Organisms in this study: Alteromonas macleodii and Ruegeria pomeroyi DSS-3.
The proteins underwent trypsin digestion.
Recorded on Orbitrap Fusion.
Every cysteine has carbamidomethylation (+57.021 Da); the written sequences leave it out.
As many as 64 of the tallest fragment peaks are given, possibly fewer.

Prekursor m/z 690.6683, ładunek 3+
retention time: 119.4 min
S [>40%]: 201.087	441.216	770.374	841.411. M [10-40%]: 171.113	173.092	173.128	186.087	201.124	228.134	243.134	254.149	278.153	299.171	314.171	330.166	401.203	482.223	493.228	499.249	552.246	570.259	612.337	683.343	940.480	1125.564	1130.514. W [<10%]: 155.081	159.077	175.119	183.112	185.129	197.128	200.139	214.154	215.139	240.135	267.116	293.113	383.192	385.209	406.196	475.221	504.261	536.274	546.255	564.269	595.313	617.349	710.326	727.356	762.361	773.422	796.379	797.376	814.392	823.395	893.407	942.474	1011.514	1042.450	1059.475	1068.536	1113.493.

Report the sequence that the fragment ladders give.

The 3+ precursor at m/z 690.6683 corresponds to a neutral mass of 2068.983 Da.

For the y series, read from the C-terminus and start from water plus a proton (19.018):
y2 278.153: +259.135 = a mass that would fit K + M
y3 441.216: +163.063 = Y
y4 570.259: +129.043 = E
y5 683.343: +113.084 = L/I
y6 770.374: +87.031 = S
y7 841.411: +71.037 = A
y8 940.480: +99.069 = V
y9 1011.514: +71.034 = A
y10 1068.536: +57.022 = G
y11 1125.564: +57.028 = G
Final y -> MH+: 944.43 = residues not identified by this step

b series from the N-terminal end, starting value H+ (1.007):
b2 201.087: +200.080 = a mass that would fit A + E
b3 314.171: +113.084 = L/I
b4 385.209: +71.038 = A
b5 499.249: +114.040 = N
b6 612.337: +113.088 = L/I
b7 727.356: +115.019 = D
b8 814.392: +87.036 = S
b 1059.475: +245.083 = a mass that would fit M + N
b 1130.514: +71.039 = A

b 814.392 plus y 1125.564 differs from the neutral mass plus two protons by 131.04 = M

Together the steps give <200.080>LANLDSMGGAVASLEY<259.135>, with each open stretch written as its mass. L is written for L/I.

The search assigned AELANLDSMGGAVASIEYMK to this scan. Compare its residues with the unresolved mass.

Gap 200.080 -> AE (200.080)
Gap 259.135 -> MK (259.135)
Total: 2068.981 Da calculated, 2068.983 Da from the precursor.

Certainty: very high, 99%
Peak identities: 159.077 internal AS, 171.113 internal AV, 173.092 a2+, 173.128 internal SI-CO, 183.112 internal SI-H2O, 185.129 internal LA, 186.087 internal AN, 200.139 internal NL-CO, 201.087 b2+, 201.124 internal SI, 215.139 internal EL-CO, 228.134 internal NL, 243.134 internal EL, 278.153 y2+, 293.113 internal EY, 299.171 internal LAN, 314.171 b3+, 330.166 internal SIE, 385.209 b4+, 401.203 internal ASIE, 406.196 internal IEY, 441.216 y3+, 482.223 b5-NH3+, 493.228 internal SIEY, 499.249 b5+, 552.246 y4-H2O+, 570.259 y4+, 595.313 b6-NH3+, 612.337 b6+, 683.343 y5+, 727.356 b7+, 770.374 y6+, 796.379 b8-H2O+, 814.392 b8+, 823.395 y7-H2O+, 841.411 y7+, 940.480 y8+, 1011.514 y9+, 1042.450 b11-NH3+, 1059.475 b11+, 1068.536 y10+, 1113.493 b12-NH3+, 1125.564 y11+, 1130.514 b12+